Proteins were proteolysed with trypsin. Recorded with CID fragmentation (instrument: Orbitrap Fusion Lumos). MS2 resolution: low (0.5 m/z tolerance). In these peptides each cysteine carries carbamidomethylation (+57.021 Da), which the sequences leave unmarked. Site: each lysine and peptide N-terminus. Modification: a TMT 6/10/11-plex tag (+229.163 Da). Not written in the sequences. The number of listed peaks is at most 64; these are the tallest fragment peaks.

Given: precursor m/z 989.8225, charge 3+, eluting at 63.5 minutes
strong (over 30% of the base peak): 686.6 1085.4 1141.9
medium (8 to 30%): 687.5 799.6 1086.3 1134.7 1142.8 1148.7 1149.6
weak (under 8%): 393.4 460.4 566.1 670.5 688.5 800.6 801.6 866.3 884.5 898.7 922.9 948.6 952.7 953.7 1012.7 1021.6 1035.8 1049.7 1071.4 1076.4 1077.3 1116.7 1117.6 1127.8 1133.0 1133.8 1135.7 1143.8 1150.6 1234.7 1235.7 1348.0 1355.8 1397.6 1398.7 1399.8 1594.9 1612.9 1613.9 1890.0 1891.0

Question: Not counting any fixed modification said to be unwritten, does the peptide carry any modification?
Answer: No reportable modification.

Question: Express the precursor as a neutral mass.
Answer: Computed: 2966.446 Da. Method: (m/z − 1.00728) × 3.

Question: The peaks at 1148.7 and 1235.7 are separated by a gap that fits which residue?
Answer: The step is 87.0; serine (S) has residue mass 87.0 and matches it.

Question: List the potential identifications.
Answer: YPNADSATVSYDVDLDNVLPEWVR 0.99

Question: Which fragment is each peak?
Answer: 460.4 (y3+), 686.6 (y5+), 799.6 (y6+), 898.7 (y7+), 1127.8 (y9+), 1355.8 (y11+), 393.4 (b1+), 948.6 (b7+), 1049.7 (b8+), 1148.7 (b9+), 1235.7 (b10+), 1612.9 (b13+), 1035.8 (b17++), 1085.4 (b18++), 1141.9 (b19++), 1348.0 (b22++), 1397.6 (b23++), 1076.4 (b18-H2O++), 687.5 (y5+ isotope), 800.6 (y6+ isotope), 1149.6 (b9+ isotope), 1613.9 (b13+ isotope)

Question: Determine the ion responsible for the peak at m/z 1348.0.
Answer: At m/z 1348.0: b22++, corresponding to the first 22 residues (YPNADSATVSYDVDLDNVLPEW), charge 2+.